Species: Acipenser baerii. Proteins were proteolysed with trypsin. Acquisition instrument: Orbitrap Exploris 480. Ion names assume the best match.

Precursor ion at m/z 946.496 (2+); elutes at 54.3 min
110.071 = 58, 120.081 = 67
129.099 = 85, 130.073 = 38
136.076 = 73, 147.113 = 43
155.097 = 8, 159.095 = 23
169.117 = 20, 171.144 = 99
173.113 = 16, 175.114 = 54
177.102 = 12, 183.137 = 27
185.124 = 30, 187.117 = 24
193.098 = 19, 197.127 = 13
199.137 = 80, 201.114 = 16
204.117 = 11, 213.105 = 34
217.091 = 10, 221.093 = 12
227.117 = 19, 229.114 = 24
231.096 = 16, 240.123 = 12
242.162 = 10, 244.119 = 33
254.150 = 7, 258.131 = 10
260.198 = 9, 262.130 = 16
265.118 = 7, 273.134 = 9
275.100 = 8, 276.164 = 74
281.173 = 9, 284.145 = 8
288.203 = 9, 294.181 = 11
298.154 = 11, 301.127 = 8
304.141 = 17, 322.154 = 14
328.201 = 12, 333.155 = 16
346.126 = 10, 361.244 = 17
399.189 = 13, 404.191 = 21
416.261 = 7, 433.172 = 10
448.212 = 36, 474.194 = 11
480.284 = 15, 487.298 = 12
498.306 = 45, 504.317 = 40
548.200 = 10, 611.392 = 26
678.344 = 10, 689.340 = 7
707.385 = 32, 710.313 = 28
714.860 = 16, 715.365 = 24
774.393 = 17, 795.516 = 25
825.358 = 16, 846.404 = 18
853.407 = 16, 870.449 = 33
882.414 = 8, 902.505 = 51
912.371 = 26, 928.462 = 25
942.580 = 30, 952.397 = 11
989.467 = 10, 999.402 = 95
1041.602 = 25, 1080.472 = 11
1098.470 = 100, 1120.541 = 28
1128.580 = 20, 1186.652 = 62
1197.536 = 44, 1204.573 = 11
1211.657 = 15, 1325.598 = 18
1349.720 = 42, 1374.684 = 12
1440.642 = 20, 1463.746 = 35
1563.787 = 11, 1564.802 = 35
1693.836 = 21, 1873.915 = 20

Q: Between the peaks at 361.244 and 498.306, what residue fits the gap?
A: They sit 137.062 apart, and that matches histidine (H) (residue mass 137.059).

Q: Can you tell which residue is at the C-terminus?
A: The residue is lysine (K).

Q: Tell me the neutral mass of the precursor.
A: That works out to 1890.977 Da: (m/z − 1.00728) × 2.

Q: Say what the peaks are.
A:
- 136.076: imm Y
- 120.081: imm F
- 1186.652: y10
- 110.071: imm H
- 498.306: y4
- 147.113: y1
- 1349.720: y11
- 1463.746: y12
- 1564.802: y13
- 942.580: y8
- 611.392: y5
- 795.516: y7
- 1693.836: y14
- 774.393: y13-NH3 2+
- 361.244: y3
- 480.284: y4-H2O
- 1080.472: b9-NH3
- 260.198: y2

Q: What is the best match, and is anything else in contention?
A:
- VVETNYDEFALLHTIK 0.99

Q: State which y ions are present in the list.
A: y1, y2, y3, y4, y5, y7, y8, y10, y11, y12, y13 and y14.